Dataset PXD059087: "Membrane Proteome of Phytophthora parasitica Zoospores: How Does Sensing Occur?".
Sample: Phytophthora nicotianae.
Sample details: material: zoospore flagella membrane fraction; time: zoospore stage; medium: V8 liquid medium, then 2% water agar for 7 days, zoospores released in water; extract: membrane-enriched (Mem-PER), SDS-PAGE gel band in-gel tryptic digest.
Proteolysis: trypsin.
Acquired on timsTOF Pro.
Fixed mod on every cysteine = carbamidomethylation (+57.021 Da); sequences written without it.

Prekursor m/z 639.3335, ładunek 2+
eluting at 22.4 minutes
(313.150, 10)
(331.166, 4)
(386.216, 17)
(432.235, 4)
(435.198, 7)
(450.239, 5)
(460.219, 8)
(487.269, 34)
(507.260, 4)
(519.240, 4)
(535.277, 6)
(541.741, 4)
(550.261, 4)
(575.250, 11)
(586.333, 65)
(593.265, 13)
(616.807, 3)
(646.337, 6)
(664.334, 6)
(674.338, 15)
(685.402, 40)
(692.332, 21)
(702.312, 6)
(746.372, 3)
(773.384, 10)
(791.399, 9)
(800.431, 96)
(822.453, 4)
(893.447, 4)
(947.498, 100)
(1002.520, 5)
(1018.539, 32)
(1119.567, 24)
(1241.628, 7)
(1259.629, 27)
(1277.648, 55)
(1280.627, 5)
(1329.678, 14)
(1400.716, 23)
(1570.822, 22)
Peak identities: y3 +PNR at 386.216, y4 +T at 487.269, y5 +V at 586.333, y6 +V at 685.402, y7 +D at 800.431, y8 +F at 947.498, y9 +A at 1018.539, y10 +T at 1119.567, b4 at 331.166, b6 +FD at 593.265, b7 +V at 692.332, b8 +V at 791.399, b4-H2O at 313.150, b5-H2O at 460.219, b6-H2O at 575.250, b8-H2O at 773.384, a7 at 664.334
Likeliest peptide: SATAFDVVTPNR (secure, 99%)
Mods: none
Precursor mass error: +8.8 ppm
Share of listed intensity explained: 68%
Backbone bonds with an ion: 8 of 11
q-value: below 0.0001
Neutral mass: 1276.652 Da
Order not fixed by the main ion series: S1-A2, P10-R12